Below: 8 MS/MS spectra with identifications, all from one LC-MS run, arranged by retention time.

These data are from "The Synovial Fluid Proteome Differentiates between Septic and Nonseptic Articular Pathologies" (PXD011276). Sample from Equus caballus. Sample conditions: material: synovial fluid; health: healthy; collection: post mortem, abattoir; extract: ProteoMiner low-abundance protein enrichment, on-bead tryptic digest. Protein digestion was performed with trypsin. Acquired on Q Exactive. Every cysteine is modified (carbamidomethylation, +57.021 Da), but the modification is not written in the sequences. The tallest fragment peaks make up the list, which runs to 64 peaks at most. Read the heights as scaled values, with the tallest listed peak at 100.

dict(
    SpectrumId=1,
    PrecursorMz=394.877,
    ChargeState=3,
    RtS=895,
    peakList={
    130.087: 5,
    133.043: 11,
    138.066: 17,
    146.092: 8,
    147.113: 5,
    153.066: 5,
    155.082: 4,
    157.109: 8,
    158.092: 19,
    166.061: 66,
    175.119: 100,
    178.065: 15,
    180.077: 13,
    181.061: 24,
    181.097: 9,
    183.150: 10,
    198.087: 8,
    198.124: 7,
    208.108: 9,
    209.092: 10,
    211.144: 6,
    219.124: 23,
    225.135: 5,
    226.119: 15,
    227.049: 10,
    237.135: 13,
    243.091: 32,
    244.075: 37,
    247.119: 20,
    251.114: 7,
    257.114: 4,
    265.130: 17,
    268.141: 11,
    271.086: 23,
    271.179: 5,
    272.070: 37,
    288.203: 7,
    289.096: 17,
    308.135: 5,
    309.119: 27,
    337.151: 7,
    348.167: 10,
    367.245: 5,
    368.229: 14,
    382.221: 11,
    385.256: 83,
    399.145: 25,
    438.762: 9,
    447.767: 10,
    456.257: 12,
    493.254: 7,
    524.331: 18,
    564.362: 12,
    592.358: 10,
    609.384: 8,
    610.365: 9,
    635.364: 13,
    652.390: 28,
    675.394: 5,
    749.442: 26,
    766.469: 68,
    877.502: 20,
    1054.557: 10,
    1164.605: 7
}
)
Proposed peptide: QCQPQRPLR
Confidence: secure
Lower-ranked matches: none close
Fragment assignments: 133.04 immonium C(cam); 157.11 y1-H2O; 158.09 y1-NH3; 175.12 y1; 183.15 int. PL-CO; 198.12 int. QP-CO; 211.14 int. PL; 226.12 int. QP; 271.09 b2-H2O; 271.18 y4 2+; 272.07 b2-NH3; 288.20 y2; 289.10 b2; 367.25 y3-H2O; 368.23 y3-NH3; 382.22 int. PQR; 385.26 y3; 399.15 b3-H2O; 447.77 y7 2+; 524.33 y4-NH3; 592.36 int. PQRPL; 652.39 y5-NH3; 749.44 y6-NH3; 766.47 y6; 877.50 y7-NH3; 1054.56 y8

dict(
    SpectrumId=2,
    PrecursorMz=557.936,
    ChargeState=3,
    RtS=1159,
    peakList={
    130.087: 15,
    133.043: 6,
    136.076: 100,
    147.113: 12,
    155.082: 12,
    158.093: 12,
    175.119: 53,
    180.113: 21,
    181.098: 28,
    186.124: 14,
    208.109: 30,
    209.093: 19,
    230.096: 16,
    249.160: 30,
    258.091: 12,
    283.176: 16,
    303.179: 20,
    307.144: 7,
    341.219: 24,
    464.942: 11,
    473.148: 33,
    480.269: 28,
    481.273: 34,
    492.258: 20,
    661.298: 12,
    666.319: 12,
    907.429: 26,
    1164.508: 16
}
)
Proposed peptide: QPPGKPCPGSAYEQR
Confidence: probable
Lower-ranked matches: none close
Fragment assignments: 133.04 immonium C(cam); 136.08 immonium Y; 155.08 int. PG; 158.09 y1-NH3; 175.12 y1; 186.12 int. GK; 208.11 b2-H2O; 209.09 b2-NH3; 230.10 int. PC-CO; 258.09 int. PC; 283.18 int. PGK; 303.18 y2; 666.32 y5; 907.43 y8; 1164.51 y10

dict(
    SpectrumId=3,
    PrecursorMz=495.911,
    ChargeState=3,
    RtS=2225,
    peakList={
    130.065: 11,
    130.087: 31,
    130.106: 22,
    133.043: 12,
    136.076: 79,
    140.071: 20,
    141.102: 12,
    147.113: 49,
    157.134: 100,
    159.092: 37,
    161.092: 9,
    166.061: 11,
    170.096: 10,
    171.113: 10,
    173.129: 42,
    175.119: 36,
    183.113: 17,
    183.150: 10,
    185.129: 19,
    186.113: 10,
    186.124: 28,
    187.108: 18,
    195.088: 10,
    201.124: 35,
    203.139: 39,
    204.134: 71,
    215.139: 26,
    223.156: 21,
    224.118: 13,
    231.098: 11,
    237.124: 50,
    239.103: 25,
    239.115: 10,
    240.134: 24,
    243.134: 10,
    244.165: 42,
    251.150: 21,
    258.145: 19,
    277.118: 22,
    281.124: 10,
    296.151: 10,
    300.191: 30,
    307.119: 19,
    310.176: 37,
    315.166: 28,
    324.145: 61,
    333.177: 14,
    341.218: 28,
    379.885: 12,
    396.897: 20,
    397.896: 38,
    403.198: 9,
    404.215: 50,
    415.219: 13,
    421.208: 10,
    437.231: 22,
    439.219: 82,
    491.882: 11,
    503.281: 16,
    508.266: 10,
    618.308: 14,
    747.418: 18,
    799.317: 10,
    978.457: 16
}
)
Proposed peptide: ALWHLSCDVAEGK
Confidence: secure
Lower-ranked matches: none close
Fragment assignments: 130.09 y1-NH3; 133.04 immonium C(cam); 147.11 y1; 157.13 a2; 159.09 immonium W; 185.13 b2; 186.12 y2-H2O; 187.11 y2-NH3; 204.13 y2; 315.17 y3-H2O; 333.18 y3; 404.22 y4; 437.23 int. LWH; 503.28 y5; 508.27 b4; 618.31 y6; 978.46 y9

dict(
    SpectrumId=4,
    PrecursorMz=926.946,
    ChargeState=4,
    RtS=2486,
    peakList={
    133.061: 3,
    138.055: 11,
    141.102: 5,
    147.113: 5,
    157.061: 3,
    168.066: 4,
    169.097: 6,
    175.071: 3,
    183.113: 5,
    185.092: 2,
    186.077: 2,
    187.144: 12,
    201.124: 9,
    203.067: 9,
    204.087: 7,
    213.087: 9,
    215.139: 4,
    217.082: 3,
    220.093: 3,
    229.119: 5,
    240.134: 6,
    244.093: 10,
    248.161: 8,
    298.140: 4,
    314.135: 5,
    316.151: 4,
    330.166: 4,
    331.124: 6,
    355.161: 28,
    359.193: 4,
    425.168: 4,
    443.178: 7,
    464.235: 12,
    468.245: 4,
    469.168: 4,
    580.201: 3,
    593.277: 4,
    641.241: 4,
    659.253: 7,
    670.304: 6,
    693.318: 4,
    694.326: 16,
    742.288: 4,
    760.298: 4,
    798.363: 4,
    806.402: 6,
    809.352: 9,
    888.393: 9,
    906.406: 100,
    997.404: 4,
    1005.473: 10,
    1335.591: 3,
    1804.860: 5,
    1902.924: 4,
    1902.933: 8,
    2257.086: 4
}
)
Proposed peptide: TLDPEHLGQNGVQREEVPAADLSDQVPDTESETK
Confidence: probable
Lower-ranked matches: none close
Fragment assignments: 141.10 int. PA-CO; 147.11 y1; 169.10 int. PA; 175.07 int. SD-CO; 183.11 int. LS-H2O; 185.09 int. DP-CO; 187.14 a2; 201.12 int. LS; 203.07 int. SD; 213.09 int. DP; 215.14 b2; 217.08 int. DT; 229.12 int. LD; 240.13 int. PAA; 244.09 int. DQ; 248.16 y2; 298.14 int. DLS-H2O; 314.14 int. PDT; 316.15 int. DLS; 330.17 b3; 331.12 int. SDQ; 355.16 int. PAAD; 359.19 y3-H2O; 443.18 int. PDTE; 464.24 y4; 468.25 int. PAADL; 593.28 y5; 659.25 int. PDTESE; 693.32 b6; 694.33 y6; 806.40 b7; 809.35 y7; 888.39 y8-H2O; 906.41 y8; 1005.47 y9; 1335.59 y12; 1902.93 b17; 2257.09 b21

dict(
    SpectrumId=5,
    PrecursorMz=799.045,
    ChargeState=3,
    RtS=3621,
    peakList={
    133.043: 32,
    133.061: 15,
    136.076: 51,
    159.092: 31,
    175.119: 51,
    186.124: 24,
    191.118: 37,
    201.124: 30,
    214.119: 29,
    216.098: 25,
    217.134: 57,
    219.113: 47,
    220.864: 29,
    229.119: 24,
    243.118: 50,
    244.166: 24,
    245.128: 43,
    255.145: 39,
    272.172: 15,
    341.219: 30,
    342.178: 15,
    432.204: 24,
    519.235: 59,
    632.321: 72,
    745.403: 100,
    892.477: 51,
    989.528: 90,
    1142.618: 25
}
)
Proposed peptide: AFLAGHCLDCFNPFLLSCPR
Confidence: probable
Lower-ranked matches: none close
Fragment assignments: 133.04 immonium C(cam); 175.12 y1; 191.12 a2; 201.12 int. LS; 217.13 int. PF-CO; 219.11 b2; 229.12 int. LD; 245.13 int. PF; 255.15 y2-NH3; 272.17 y2; 432.20 y3; 519.24 y4; 632.32 y5; 745.40 y6; 892.48 y7; 989.53 y8

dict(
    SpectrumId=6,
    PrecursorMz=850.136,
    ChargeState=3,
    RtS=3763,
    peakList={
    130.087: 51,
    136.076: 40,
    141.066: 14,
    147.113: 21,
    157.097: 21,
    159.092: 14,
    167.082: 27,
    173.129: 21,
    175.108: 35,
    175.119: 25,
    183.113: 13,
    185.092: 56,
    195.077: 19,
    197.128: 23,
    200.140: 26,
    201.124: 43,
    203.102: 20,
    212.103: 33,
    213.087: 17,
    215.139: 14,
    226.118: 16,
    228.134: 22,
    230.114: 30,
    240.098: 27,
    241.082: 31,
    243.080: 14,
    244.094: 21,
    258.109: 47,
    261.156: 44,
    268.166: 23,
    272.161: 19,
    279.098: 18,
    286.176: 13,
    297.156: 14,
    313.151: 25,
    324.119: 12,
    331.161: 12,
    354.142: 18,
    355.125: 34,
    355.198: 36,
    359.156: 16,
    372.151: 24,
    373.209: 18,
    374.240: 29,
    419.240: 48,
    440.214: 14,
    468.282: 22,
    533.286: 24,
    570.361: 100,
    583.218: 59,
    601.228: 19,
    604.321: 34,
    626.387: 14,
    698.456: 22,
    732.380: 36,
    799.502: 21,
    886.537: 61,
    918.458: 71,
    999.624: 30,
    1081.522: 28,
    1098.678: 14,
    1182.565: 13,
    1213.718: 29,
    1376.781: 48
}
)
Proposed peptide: TTQENISLATIYDVLSTKPVLNK
Confidence: secure
Lower-ranked matches: none close
Fragment assignments: 130.09 y1-NH3; 136.08 immonium Y; 147.11 y1; 175.11 a2; 185.09 b2-H2O; 203.10 b2; 261.16 y2; 268.17 int. LAT-H2O; 272.16 int. SLA; 286.18 int. LAT; 313.15 b3-H2O; 331.16 b3; 354.14 int. QEN-H2O; 359.16 int. TQE; 372.15 int. QEN; 373.21 int. SLAT; 374.24 y3; 570.36 y5; 698.46 y6; 799.50 y7; 886.54 y8; 999.62 y9; 1213.72 y11; 1376.78 y12

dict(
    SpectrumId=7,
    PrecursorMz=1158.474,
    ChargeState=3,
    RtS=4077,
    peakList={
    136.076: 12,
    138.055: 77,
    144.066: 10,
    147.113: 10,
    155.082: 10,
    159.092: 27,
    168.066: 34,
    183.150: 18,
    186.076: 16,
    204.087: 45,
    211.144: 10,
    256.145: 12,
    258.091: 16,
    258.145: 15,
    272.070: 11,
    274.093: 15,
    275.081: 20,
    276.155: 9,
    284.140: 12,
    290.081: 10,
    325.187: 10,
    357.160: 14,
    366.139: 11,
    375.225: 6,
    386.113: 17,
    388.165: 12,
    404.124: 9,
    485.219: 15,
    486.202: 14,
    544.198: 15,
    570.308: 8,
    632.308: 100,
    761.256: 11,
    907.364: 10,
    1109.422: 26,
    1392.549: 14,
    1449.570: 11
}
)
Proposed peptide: ECNWQTCPINCLLGDYGPWSDCDPCVEK
Confidence: probable
Lower-ranked matches: none close
Fragment assignments: 136.08 immonium Y; 147.11 y1; 155.08 int. GP; 159.09 immonium W; 183.15 int. PI-CO; 211.14 int. PI; 256.15 int. PW-CO; 258.09 int. CP; 258.15 y2-H2O; 272.07 b2-H2O; 275.08 int. CN; 276.16 y2; 284.14 int. PW; 290.08 b2; 325.19 int. PIN; 357.16 int. PCV; 375.23 y3; 386.11 b3-H2O; 388.17 int. INC; 404.12 b3; 485.22 int. CPIN; 486.20 int. PWSD; 632.31 y5; 761.26 int. PWSDCD; 907.36 y7; 1109.42 y9; 1392.55 y11; 1449.57 y12

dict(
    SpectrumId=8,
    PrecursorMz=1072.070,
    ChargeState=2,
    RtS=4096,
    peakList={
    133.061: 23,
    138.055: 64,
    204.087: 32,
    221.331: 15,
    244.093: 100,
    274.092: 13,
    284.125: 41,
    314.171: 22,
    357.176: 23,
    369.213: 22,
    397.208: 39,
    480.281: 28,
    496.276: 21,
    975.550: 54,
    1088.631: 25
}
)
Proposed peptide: DQLEAAQEAVLPADIVFSVK
Confidence: probable
Lower-ranked matches: none close
Fragment assignments: 244.09 b2; 284.13 int. PAD; 314.17 int. LEA; 357.18 b3; 397.21 int. LPAD; 480.28 y4; 496.28 int. PADIV; 975.55 y9; 1088.63 y10